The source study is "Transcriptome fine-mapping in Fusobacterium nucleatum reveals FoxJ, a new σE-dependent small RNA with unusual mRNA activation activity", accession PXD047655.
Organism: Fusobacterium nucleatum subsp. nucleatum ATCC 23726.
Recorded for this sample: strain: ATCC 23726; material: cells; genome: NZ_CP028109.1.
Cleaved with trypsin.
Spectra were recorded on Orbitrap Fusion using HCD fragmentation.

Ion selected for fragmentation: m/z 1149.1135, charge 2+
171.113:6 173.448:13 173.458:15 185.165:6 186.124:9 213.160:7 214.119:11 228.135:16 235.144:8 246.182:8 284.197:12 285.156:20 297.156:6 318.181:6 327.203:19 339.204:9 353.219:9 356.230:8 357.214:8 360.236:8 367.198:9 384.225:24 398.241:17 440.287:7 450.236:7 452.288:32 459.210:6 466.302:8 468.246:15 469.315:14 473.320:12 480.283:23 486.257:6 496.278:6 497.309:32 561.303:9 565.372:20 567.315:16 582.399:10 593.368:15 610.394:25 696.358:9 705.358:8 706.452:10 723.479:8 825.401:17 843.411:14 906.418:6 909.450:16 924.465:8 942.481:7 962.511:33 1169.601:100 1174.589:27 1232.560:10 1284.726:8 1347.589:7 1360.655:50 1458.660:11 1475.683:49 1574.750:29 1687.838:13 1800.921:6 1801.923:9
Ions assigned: 171.113 b2 | 284.197 b3 | 285.156 int(GLN) | 327.203 int(LNV) | 360.236 y3 | 384.225 int(GLNV) | 398.241 b4 | 440.287 int(LNVL) | 469.315 a5 | 473.320 y4 | 480.283 b5-NH3 | 497.309 b5 | 582.399 a6 | 593.368 b6-NH3 | 610.394 b6 | 706.452 b7-NH3 | 723.479 b7 | 962.511 y8 | 1174.589 y10 | 1360.655 y12 | 1458.660 y13-NH3 | 1475.683 y13 | 1574.750 y14 | 1687.838 y15 | 1800.921 y16 | 1801.923 y16 iso1
Putative peptide: LGLNVLLVN[+0.9840]GEPDQMTEIGRK
Match confidence: 99%
Formula: C99H169N27O33S
Mass error: +1.2 ppm